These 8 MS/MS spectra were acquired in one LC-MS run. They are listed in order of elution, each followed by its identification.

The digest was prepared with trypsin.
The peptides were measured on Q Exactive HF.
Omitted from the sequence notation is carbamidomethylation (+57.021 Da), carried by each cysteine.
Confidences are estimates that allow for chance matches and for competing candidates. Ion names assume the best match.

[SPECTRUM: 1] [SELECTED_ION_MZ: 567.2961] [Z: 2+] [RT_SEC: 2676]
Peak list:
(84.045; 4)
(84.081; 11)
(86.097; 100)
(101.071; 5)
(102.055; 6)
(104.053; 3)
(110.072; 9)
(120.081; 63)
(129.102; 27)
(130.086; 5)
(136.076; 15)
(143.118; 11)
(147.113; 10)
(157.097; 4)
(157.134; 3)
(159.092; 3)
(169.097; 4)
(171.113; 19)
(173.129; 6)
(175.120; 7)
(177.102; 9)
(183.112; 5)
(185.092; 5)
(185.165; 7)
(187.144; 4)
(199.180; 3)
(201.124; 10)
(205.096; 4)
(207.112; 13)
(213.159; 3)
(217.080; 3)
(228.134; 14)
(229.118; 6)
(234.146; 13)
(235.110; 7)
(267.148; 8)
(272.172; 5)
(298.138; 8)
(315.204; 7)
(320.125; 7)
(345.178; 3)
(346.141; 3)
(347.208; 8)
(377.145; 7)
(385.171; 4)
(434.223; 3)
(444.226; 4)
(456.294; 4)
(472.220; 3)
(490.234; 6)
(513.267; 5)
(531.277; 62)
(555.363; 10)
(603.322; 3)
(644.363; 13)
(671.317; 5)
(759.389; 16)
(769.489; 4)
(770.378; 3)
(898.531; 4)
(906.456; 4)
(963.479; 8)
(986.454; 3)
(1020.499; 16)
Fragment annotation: [(147.113, "y1"), (234.146, "y2"), (434.223, "y4"), (531.277, "y5"), (644.363, "y6"), (759.389, "y7"), (906.456, "y8"), (963.479, "y9"), (1020.499, "y10"), (171.113, "b2"), (228.134, "b3"), (490.234, "b5"), (129.102, "y1-H2O"), (130.086, "y1-NH3"), (345.178, "y3-H2O"), (513.267, "y5-H2O"), (472.220, "b5-H2O"), (143.118, "a2"), (169.097, "int. PA"), (177.102, "int. GF-CO"), (201.124, "int. DI-CO"), (205.096, "int. GF"), (217.080, "int. ES"), (229.118, "int. DI"), (298.138, "int. PAE"), (320.125, "int. GFD"), (377.145, "int. GGFD"), (385.171, "int. PAES"), (84.045, "E-H2O immonium"), (84.081, "K-NH3 immonium"), (86.097, "L/I immonium"), (102.055, "E immonium"), (120.081, "F immonium")]
Possible peptides:
* LGGFDIPAESK (prob. 0.99)

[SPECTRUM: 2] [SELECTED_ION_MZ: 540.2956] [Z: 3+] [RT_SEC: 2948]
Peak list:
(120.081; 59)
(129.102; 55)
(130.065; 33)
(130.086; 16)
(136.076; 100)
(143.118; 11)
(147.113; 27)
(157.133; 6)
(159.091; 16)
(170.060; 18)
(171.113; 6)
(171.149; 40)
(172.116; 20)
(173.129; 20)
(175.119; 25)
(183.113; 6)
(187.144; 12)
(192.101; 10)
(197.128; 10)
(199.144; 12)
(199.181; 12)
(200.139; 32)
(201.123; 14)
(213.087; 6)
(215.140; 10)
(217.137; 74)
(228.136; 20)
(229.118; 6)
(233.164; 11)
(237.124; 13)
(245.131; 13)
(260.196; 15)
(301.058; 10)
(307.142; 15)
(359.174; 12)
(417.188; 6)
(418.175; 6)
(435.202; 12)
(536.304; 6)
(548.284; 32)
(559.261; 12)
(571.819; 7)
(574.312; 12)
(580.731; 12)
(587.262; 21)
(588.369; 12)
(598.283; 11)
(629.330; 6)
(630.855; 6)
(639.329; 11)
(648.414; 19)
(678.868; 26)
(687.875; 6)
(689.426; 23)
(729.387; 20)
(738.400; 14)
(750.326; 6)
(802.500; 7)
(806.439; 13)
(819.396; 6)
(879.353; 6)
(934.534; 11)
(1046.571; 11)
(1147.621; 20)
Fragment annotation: [(147.113, "y1"), (260.196, "y2"), (588.369, "y5"), (802.500, "y7"), (1046.571, "y9"), (1147.621, "y10"), (574.312, "y10^2+"), (630.855, "y11^2+"), (687.875, "y12^2+"), (245.131, "b2"), (359.174, "b3"), (129.102, "y1-H2O"), (130.086, "y1-NH3"), (678.868, "y12-H2O^2+"), (217.137, "a2")]
Possible peptides:
* MINLTDELTAEKLK (prob. 0.99)

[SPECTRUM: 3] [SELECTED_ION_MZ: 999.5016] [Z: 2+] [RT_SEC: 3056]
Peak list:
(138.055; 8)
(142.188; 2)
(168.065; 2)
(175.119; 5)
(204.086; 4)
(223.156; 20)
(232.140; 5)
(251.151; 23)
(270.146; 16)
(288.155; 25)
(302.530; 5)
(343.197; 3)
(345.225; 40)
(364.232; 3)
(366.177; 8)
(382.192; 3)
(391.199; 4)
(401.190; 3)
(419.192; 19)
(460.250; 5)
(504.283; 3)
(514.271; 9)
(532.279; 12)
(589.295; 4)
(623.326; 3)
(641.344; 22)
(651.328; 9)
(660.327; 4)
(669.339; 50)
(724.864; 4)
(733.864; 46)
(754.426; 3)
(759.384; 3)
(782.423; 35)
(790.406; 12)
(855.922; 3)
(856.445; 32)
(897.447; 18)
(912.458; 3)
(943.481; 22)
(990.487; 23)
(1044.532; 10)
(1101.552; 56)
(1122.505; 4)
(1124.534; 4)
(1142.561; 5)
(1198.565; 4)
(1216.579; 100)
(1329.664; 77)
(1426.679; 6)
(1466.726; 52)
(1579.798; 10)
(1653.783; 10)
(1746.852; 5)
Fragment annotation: [(175.119, "y1"), (232.140, "y2"), (345.225, "y3"), (460.250, "y4"), (589.295, "y5"), (660.327, "y6"), (856.445, "y8"), (943.481, "y9"), (1044.532, "y10"), (1101.552, "y11"), (1216.579, "y12"), (1329.664, "y13"), (1466.726, "y14"), (733.864, "y14^2+"), (1579.798, "y15"), (790.406, "y15^2+"), (855.922, "y16^2+"), (288.155, "b3"), (419.192, "b4"), (532.279, "b5"), (669.339, "b6"), (782.423, "b7"), (897.447, "b8"), (1142.561, "b11"), (1653.783, "b16"), (1198.565, "y12-H2O"), (724.864, "y14-H2O^2+"), (270.146, "b3-H2O"), (401.190, "b4-H2O"), (514.271, "b5-H2O"), (651.328, "b6-H2O"), (1124.534, "b11-H2O"), (391.199, "a4"), (504.283, "a5"), (641.344, "a6"), (754.426, "a7"), (990.487, "precursor-H2O^2+"), (223.156, "int. LH-CO"), (251.151, "int. LH"), (364.232, "int. LHI"), (366.177, "int. HID"), (382.192, "int. MLH")]
Possible peptides:
* SSLMLHIDGTSPVAEDIGR (prob. 0.99)

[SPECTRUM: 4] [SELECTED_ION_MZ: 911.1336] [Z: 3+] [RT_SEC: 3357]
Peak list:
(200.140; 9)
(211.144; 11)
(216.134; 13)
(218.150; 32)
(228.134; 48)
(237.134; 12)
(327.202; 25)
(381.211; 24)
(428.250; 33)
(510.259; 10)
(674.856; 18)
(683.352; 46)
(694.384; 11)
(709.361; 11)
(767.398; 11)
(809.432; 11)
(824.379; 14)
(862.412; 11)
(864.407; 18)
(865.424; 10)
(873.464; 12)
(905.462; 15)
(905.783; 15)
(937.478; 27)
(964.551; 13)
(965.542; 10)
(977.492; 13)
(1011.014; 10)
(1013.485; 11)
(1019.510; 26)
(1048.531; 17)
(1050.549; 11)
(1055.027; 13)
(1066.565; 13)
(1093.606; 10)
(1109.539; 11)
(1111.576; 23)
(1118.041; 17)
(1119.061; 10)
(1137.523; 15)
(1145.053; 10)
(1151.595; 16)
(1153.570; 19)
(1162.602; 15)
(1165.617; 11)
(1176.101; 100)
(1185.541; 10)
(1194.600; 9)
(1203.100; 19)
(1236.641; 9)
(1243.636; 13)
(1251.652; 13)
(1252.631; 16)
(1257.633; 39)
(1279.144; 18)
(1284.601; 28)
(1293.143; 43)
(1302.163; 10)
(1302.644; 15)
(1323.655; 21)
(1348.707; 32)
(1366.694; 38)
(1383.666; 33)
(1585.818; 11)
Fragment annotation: [(218.150, "y2"), (381.211, "y3"), (510.259, "y4"), (694.384, "y6"), (1252.631, "y11"), (683.352, "y12^2+"), (1118.041, "y18^2+"), (1153.570, "y19^2+"), (1203.100, "y20^2+"), (228.134, "b2"), (327.202, "b3"), (1251.652, "b10"), (1366.694, "b11"), (1019.510, "b17^2+"), (1055.027, "b18^2+"), (1111.576, "b19^2+"), (1176.101, "b20^2+"), (1257.633, "b21^2+"), (1293.143, "b22^2+"), (1109.539, "y18-NH3^2+"), (1145.053, "y19-NH3^2+"), (1194.600, "y20-NH3^2+"), (1243.636, "y21-H2O^2+"), (674.856, "b11-H2O^2+"), (1011.014, "b17-NH3^2+"), (200.140, "a2"), (905.462, "precursor-NH3^3+")]
Possible peptides:
* LNVVAPWREWDITGREDAIEYAK (prob. 0.99)

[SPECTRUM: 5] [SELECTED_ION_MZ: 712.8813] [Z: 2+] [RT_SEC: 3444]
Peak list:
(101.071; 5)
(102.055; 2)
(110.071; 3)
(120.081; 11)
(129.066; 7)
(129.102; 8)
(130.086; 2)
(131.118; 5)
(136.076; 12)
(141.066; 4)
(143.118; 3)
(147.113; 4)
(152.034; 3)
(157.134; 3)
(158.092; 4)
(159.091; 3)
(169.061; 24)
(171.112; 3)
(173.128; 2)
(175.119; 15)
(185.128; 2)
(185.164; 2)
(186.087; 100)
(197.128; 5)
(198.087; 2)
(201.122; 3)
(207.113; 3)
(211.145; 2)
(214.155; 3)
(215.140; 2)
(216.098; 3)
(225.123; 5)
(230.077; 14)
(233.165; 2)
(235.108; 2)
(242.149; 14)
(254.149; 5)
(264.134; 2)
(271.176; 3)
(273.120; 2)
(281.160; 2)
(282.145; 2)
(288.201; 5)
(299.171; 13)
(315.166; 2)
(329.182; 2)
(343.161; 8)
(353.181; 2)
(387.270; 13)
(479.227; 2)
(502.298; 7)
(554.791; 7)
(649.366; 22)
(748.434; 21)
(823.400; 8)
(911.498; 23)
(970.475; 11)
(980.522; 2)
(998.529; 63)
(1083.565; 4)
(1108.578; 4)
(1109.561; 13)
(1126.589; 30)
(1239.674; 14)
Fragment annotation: [(175.119, "y1"), (288.201, "y2"), (387.270, "y3"), (502.298, "y4"), (649.366, "y5"), (748.434, "y6"), (911.498, "y7"), (998.529, "y8"), (1126.589, "y9"), (1239.674, "y10"), (186.087, "b2"), (299.171, "b3"), (980.522, "y8-H2O"), (1108.578, "y9-H2O"), (1109.561, "y9-NH3"), (554.791, "y9-H2O^2+"), (169.061, "b2-NH3"), (281.160, "b3-H2O"), (282.145, "b3-NH3"), (158.092, "a2"), (271.176, "a3"), (198.087, "int. QS-H2O"), (214.155, "int. QI-CO"), (216.098, "int. QS"), (242.149, "int. QI"), (329.182, "int. IQS"), (101.071, "Q immonium"), (120.081, "F immonium"), (136.076, "Y immonium")]
Possible peptides:
* GQIQSYVFDVIR (prob. 0.99)

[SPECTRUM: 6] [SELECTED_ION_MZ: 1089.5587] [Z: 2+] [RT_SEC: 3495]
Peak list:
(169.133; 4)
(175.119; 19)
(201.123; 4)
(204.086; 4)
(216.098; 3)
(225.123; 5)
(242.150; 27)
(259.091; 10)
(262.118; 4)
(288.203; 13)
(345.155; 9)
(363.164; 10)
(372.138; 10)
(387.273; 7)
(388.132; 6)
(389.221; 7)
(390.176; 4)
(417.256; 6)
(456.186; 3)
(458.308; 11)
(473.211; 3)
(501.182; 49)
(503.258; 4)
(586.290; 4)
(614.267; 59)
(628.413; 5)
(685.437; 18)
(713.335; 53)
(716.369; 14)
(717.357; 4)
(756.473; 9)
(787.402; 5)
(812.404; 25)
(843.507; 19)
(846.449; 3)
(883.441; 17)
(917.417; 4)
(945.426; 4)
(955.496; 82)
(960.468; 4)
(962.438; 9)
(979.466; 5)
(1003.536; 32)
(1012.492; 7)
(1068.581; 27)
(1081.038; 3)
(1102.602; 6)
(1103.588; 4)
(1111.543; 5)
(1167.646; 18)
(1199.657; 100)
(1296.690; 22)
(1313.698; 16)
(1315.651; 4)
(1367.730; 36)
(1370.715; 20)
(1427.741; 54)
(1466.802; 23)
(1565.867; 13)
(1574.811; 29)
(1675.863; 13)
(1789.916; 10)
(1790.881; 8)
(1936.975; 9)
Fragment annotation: [(175.119, "y1"), (288.203, "y2"), (387.273, "y3"), (458.308, "y4"), (628.413, "y6"), (685.437, "y7"), (756.473, "y8"), (843.507, "y9"), (1003.536, "y10"), (1102.602, "y11"), (1199.657, "y12"), (1313.698, "y13"), (1370.715, "y14"), (1427.741, "y15"), (1574.811, "y16"), (1675.863, "y17"), (1789.916, "y18"), (1936.975, "y19"), (242.150, "b2"), (389.221, "b3"), (503.258, "b4"), (979.466, "b9"), (960.468, "y19-NH3^2+"), (225.123, "b2-NH3"), (962.438, "b9-NH3"), (1081.038, "precursor-NH3^2+"), (216.098, "int. NT"), (262.118, "int. FN"), (345.155, "int. FNT-H2O"), (363.164, "int. FNT"), (390.176, "int. QFN")]
Possible peptides:
* IQFNTFGGNPVCSAGGLAVLR (prob. 0.98)

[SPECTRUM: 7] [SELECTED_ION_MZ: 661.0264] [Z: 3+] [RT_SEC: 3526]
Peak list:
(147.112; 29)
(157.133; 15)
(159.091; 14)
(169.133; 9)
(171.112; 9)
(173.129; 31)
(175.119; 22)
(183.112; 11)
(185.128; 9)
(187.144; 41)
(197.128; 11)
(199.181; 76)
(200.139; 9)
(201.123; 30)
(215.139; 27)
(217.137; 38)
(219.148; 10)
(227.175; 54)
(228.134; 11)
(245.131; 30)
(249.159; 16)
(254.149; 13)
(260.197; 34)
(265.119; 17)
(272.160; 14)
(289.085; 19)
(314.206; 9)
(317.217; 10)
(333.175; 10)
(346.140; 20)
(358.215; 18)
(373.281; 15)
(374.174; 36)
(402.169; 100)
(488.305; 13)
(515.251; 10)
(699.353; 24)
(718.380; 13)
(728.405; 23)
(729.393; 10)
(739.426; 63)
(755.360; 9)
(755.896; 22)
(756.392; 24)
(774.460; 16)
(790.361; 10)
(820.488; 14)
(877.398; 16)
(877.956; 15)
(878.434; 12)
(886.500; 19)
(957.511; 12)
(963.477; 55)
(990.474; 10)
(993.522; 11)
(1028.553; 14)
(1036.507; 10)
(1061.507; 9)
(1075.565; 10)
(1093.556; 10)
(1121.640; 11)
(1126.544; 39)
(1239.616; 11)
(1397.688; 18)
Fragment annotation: [(147.112, "y1"), (333.175, "y3"), (963.477, "y8"), (1126.544, "y9"), (1239.616, "y10"), (1397.688, "y12"), (699.353, "y12^2+"), (755.896, "y13^2+"), (877.956, "y15^2+"), (227.175, "b2"), (358.215, "b3"), (199.181, "a2"), (254.149, "int. LAS-H2O"), (272.160, "int. LAS"), (756.392, "y13^2+ M+1")]
Possible peptides:
* LLMILASIYPEKFEGEK (prob. 0.99)

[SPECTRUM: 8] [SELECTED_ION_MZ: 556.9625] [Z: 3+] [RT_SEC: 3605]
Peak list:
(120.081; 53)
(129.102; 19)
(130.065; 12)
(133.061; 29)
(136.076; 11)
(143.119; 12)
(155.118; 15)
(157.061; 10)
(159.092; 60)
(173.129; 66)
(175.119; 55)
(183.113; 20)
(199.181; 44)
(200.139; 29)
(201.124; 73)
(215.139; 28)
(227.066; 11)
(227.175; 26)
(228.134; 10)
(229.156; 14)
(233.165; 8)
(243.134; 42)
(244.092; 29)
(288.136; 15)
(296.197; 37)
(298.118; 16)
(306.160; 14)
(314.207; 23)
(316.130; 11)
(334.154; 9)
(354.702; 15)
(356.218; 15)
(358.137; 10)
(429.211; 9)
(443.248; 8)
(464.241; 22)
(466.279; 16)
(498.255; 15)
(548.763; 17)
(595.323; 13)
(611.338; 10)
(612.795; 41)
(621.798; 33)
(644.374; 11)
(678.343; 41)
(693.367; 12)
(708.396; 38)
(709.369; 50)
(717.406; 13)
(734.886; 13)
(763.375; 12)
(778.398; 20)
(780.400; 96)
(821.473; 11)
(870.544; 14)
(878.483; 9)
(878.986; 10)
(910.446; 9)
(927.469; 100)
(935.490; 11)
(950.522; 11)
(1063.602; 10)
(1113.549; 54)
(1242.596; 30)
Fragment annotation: [(175.119, "y1"), (466.279, "y3"), (595.323, "y4"), (709.369, "y5"), (780.400, "y6"), (927.469, "y7"), (464.241, "y7^2+"), (1113.549, "y8"), (1242.596, "y9"), (621.798, "y9^2+"), (678.343, "y10^2+"), (734.886, "y11^2+"), (778.398, "y12^2+"), (201.124, "b2"), (314.207, "b3"), (763.375, "y6-NH3"), (910.446, "y7-NH3"), (548.763, "y8-NH3^2+"), (612.795, "y9-H2O^2+"), (183.113, "b2-H2O"), (296.197, "b3-H2O"), (173.129, "a2"), (199.181, "int. LL-CO"), (215.139, "int. LE-CO"), (227.175, "int. LL"), (243.134, "int. LE"), (244.092, "int. NE"), (288.136, "int. EW-CO"), (298.118, "int. EW-H2O"), (306.160, "int. WF-CO"), (316.130, "int. EW"), (334.154, "int. WF"), (356.218, "int. LLE"), (429.211, "int. LEW"), (443.248, "int. SLLE"), (120.081, "F immonium"), (136.076, "Y immonium"), (159.092, "W immonium")]
Possible peptides:
* LSLLEWFANEYKR (prob. 0.99)